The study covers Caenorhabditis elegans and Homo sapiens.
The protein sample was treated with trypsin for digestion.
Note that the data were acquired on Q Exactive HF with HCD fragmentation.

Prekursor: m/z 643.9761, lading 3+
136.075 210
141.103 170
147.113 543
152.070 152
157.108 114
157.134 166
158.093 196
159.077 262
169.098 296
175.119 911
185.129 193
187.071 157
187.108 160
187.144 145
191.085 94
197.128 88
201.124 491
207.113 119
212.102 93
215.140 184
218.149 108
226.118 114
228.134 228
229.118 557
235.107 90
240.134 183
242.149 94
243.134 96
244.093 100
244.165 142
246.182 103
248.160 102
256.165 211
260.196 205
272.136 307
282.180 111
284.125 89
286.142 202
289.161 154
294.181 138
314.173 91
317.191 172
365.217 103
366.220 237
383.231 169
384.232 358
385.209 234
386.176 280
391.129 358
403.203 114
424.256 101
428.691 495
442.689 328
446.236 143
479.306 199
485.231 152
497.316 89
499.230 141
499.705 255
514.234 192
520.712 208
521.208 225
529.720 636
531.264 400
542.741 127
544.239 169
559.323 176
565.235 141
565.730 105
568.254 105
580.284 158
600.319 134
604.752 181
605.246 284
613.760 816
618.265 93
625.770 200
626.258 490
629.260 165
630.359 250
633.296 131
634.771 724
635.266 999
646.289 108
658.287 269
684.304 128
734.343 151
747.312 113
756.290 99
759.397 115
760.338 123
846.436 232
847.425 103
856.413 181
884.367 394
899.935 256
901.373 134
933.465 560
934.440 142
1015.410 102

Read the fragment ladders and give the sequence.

With m/z 643.9761 and charge 3+, the precursor has a neutral mass of 1928.906 Da.

y ladder (C-terminus first), start = water + proton (19.018):
y1 175.119: +156.101 = R
y3 317.191: +142.072 = maybe A + A
y4 446.236: +129.045 = E
y5 559.323: +113.087 = L/I
y6 630.359: +71.036 = A
y7 759.397: +129.038 = E
y8 846.436: +87.039 = S
y9 933.465: +87.029 = S
Beyond the last y ion, up to the whole peptide (MH+): 996.45 = an unresolved gap

b series, read from the N-terminus, beginning at a proton (1.007):
b 618.265: +617.258 = an unresolved gap
b 747.312: +129.047 = E
b 884.367: +137.055 = H

Across the two ladders, b 884.367 to the complement of y 933.465: 113.09 = L/I

That gives {617.258}EHLSSEALE{142.072}R; these steps do not settle the rest. L = Leu or Ile.

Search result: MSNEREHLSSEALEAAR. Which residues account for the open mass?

- MSNER: calculated 617.259, observed 617.258
- AA: calculated 142.074, observed 142.072
Total: 1928.901 Da calculated, 1928.906 Da from the precursor.

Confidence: 99%
Fragment annotation:
ion	m/z
y1+ +R	175.119
y3+ +AA	317.191
y4+ +E	446.236
y5+ +L	559.323
y6+ +A	630.359
y7+ +E	759.397
y8+ +S	846.436
y9+ +S	933.465
y15++	856.413
y16++ +S	899.935
b5+	618.265
b6+ +E	747.312
b7+ +H	884.367
b7++	442.689
b8++ +L	499.230
b9++ +S	542.741
y1-H2O+	157.108
y1-NH3+	158.093
y15-H2O++	847.425
b13-NH3++	734.343
a2+	191.085
int EAL	314.173
int ALEA	385.209